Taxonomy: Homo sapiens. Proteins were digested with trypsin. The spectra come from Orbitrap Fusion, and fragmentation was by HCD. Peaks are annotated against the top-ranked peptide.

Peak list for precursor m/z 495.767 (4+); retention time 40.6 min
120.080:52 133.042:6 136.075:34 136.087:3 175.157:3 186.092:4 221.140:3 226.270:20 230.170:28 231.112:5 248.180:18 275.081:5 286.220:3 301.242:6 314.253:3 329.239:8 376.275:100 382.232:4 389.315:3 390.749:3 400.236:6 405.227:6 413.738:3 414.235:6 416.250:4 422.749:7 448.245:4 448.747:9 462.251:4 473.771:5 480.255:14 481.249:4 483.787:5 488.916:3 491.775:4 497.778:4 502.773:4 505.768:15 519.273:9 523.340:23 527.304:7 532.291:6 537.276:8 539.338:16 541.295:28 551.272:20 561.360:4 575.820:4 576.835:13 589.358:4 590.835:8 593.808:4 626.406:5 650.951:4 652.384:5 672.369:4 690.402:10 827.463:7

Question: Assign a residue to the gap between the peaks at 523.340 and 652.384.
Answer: That is a gap of 129.044, so it matches glutamate (E) (residue mass 129.043).

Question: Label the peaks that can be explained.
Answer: [(376.275, "y1+ +K[TMT6plex]"), (523.340, "y2+ +F"), (652.384, "y3+ +E"), (329.239, "b1+ +[TMT6plex]-V"), (589.358, "b3+ +M[Oxidation]I"), (690.402, "b4+ +T"), (827.463, "b5+ +H"), (414.235, "b5++"), (551.272, "b7++ +C[Carbamidomethyl]N"), (626.406, "b4-CH4SO+"), (405.227, "b5-H2O++"), (301.242, "a1+"), (561.360, "a3+"), (275.081, "internal C[Carbamidomethyl]N"), (120.080, "Imm-F"), (133.042, "Imm-C(cam)"), (230.170, "tag ion")]

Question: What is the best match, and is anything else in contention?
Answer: [TMT6plex]-VM[Oxidation]ITHC[Carbamidomethyl]NLNEFK[TMT6plex]
ID confidence: 0.99